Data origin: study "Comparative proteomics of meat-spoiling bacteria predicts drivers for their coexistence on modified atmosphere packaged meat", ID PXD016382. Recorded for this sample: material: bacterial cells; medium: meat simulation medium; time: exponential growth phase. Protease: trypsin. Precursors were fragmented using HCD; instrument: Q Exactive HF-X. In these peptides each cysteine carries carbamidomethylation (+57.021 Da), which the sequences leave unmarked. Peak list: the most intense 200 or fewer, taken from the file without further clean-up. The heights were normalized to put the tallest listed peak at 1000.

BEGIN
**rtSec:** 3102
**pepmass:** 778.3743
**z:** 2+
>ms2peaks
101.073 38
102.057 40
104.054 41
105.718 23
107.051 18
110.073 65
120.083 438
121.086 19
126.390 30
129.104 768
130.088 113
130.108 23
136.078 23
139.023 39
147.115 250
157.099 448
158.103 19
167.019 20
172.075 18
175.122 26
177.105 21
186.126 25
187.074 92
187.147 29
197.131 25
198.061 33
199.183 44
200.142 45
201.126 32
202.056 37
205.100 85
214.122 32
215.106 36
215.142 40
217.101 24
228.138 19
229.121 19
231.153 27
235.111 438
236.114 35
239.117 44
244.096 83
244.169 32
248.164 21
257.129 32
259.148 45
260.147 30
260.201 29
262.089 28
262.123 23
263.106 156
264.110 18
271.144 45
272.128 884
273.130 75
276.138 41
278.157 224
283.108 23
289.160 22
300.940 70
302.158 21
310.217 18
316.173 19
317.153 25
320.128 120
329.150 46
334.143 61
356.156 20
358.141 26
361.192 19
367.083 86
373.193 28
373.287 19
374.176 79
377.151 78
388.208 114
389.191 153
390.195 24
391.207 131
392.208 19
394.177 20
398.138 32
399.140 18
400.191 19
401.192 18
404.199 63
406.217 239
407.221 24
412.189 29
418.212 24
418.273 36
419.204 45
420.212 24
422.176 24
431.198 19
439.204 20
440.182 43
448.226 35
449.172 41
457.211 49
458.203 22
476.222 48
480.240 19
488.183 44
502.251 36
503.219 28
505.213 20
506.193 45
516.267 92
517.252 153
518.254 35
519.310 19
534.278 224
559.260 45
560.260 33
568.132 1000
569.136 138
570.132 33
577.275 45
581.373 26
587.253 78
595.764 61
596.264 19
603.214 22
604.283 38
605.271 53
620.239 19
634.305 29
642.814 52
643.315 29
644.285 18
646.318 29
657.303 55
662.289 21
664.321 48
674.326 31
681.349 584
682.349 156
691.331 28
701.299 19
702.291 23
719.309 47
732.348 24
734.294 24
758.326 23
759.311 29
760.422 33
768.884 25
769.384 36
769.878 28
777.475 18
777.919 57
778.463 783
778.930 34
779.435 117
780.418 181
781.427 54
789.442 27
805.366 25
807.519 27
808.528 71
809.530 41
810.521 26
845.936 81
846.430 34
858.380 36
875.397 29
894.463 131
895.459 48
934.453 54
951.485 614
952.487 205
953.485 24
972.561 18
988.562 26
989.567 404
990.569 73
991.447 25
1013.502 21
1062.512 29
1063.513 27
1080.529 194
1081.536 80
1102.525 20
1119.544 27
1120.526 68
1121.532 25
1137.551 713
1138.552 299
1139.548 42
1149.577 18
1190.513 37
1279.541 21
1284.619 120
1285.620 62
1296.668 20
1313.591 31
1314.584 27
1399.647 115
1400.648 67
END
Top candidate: GVDFGEGNVFQQMK, secure, 99%
Precursor mass error: +13.1 ppm; Cleavages seen: 12 of 13; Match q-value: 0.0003; Neutral mass: 1554.734 Da; Residues the ladder does not order: G1-V2
Identified fragments:
272.128 b3
129.104 a2
1137.551 y10
951.485 y8
681.349 y5
157.099 b2
120.083 F immonium
235.111 DF-CO internal
1138.552 y10+i
147.115 y1
406.217 y3
278.157 y2
534.278 y4
952.487 y8+i
1080.529 y9
780.418 y6
263.106 DF internal
682.349 y5+i
389.191 y3-NH3
517.252 y4-NH3
894.463 y7
320.128 DFG internal
1284.619 y11
1399.647 y12
388.208 y3-H2O
130.088 y1-NH3
516.267 y4-H2O
187.074 GE internal
205.100 FG internal
244.096 GEG internal
1081.536 y9+i
587.253 b6-H2O
273.130 b3+i
1120.526 y10-NH3
1400.648 y12+i
404.199 FQQ internal
1285.620 y11+i
334.143 FGE internal
781.427 y6+i
934.453 y8-NH3
605.271 b6
642.814 y11²⁺
895.459 y7+i
664.321 y5-NH3
476.222 b5
271.144 GNV internal
1139.548 y10+2i
449.172 DFGE internal
104.054 M immonium
276.138 FQ internal
102.057 E immonium
101.073 Q immonium
858.380 b9-NH3
215.106 VD internal
236.114 DF-CO internal+i
448.226 a5
518.254 y4-NH3+i
214.122 NV internal
257.129 QQ internal
260.147 y2-H2O
759.311 b8-NH3
875.397 b9
634.305 y11-NH3²⁺
1062.512 y9-H2O
643.315 y11²⁺+i
1119.544 y10-H2O
1063.513 y9-H2O+i
358.141 GEGN internal
1121.532 y10-NH3+i
186.126 NV-CO internal
390.195 y3-NH3+i
418.212 GNVF internal
407.221 y3+i
953.485 y8+2i
758.326 b8-H2O
130.108 a2+i
177.105 FG-CO internal
662.289 b7
158.103 b2+i
121.086 F immonium+i
400.191 EGNV internal
361.192 NVF internal
264.110 DF internal+i
172.075 GN internal